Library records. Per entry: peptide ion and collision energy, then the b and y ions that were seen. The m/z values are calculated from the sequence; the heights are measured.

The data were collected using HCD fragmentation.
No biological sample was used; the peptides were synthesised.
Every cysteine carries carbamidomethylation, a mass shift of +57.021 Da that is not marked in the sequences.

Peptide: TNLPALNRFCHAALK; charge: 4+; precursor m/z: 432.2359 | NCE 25
147.113 | 84 y1
201.639 | 3 y4 2+
216.098 | 321 b2
260.197 | 29 y2
270.169 | 4 y5 2+
329.182 | 30 b3
331.234 | 18 y3
372.863 | 4 y9 3+
402.271 | 26 y4
410.557 | 7 y10 3+
426.235 | 4 b4
434.236 | 82 y11 3+
466.587 | 999 y12 3+
501.769 | 4 y8 2+
504.282 | 97 y13 3+
539.330 | 10 y5
558.790 | 70 y9 2+
615.332 | 164 y10 2+
650.851 | 336 y11 2+
699.377 | 330 y12 2+
846.429 | 4 y7

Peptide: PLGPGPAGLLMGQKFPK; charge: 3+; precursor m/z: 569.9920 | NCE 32
147.113 | 255 y1
211.144 | 785 b2
244.166 | 646 y2
268.166 | 240 b3
352.708 | 57 y6 2+
391.234 | 196 y3
418.228 | 164 y7 2+
422.240 | 138 b5
474.770 | 103 y8 2+
519.329 | 65 y4
559.823 | 40 y10 2+
590.330 | 79 b7
643.868 | 247 y12 2+
647.351 | 369 b8
672.379 | 231 y13 2+
704.409 | 442 y6
720.905 | 409 y14 2+
732.905 | 94 b15 2+
749.416 | 999 y15 2+
760.435 | 391 b9
805.958 | 164 y16 2+
835.449 | 439 y7
873.519 | 137 b10
948.534 | 216 y8
1004.560 | 52 b11
1118.639 | 91 y10
1189.676 | 52 y11
1286.729 | 57 y12
1343.750 | 55 y13

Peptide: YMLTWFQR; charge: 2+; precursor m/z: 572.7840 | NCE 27
175.119 | 45 y1
295.111 | 483 b2
303.178 | 38 y2
318.666 | 5 y4 2+
408.195 | 79 b3
425.732 | 31 y6 2+
450.246 | 148 y3
509.243 | 42 b4
636.325 | 315 y4
695.322 | 3 b5
737.373 | 626 y5
850.457 | 999 y6
981.497 | 129 y7